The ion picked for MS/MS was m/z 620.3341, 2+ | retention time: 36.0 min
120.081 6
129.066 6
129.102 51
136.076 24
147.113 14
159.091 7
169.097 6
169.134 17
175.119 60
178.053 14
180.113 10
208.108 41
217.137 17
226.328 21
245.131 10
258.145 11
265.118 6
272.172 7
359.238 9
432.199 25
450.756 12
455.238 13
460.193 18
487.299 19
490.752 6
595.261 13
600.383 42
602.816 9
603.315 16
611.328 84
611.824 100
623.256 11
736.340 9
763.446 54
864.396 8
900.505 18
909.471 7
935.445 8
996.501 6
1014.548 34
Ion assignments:
175.119 → y1 +R
359.238 → y3 +AL
487.299 → y4 +Q
600.383 → y5 +L
763.446 → y6 +Y
900.505 → y7 +H
450.756 → y7 2+
1014.548 → y8 +N
208.108 → b2-H2O
460.193 → b4-NH3
623.256 → b5-NH3
736.340 → b6-NH3
864.396 → b7-NH3
935.445 → b8-NH3
611.328 → prec-H2O 2+
611.824 → prec-NH3 2+
136.076 → Imm-Y
Sequence: QPNHYLQALR [very high]
Mods: none; Formula: C55H86N18O15; Calculated monoisotopic mass: 1238.6520 Da; Precursor error: +1.3 ppm; Backbone bonds with an ion: 7 of 9; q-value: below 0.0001; Protein match: Copine-6 (Cpne6, A6KH05); Protein's organism: Rattus norvegicus

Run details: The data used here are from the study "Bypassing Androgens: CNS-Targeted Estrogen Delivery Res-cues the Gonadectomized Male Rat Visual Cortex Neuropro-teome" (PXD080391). Sample from Rattus norvegicus. Enzymatic digestion was performed using trypsin. MS instrument: Orbitrap Exploris 480.